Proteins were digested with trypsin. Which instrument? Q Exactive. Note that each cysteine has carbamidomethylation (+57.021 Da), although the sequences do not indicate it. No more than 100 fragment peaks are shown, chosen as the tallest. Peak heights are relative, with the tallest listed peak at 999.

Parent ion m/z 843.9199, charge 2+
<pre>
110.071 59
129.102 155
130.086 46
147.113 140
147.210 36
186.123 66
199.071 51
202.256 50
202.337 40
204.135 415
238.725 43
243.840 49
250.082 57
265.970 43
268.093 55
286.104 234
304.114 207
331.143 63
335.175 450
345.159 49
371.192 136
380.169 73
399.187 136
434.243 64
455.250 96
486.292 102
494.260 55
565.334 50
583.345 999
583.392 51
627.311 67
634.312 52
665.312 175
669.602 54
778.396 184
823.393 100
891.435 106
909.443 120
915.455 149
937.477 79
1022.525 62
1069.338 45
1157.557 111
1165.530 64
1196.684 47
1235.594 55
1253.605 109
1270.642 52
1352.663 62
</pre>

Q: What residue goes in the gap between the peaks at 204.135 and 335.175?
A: The difference is 131.040, which corresponds to methionine (M), residue mass 131.040.

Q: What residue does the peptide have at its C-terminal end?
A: Lysine, K.

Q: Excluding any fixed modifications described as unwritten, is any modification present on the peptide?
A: None to report.

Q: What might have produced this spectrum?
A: ESSLLNQHICAVMGK (almost certain)

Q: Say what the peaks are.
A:
110.071,immonium H
129.102,y1-H2O
130.086,y1-NH3
147.113,y1
186.123,y2-H2O
199.071,b2-H2O
204.135,y2
286.104,b3-H2O
304.114,b3
331.143,internal CAV
335.175,y3
345.159,internal ICA
380.169,internal NQH
399.187,b4-H2O
434.243,y4
665.312,y6
778.396,y7
891.435,b8-H2O
909.443,b8
915.455,y8
1022.525,b9
1157.557,y10
1165.530,b10-NH3
1235.594,b11-H2O
1253.605,b11
1270.642,y11
1352.663,b12

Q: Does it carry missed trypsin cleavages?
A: No missed cleavages.

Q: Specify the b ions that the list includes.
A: b3, b8, b9, b11 and b12.

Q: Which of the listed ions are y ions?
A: y1, y2, y3, y4, y6, y7, y8, y10 and y11.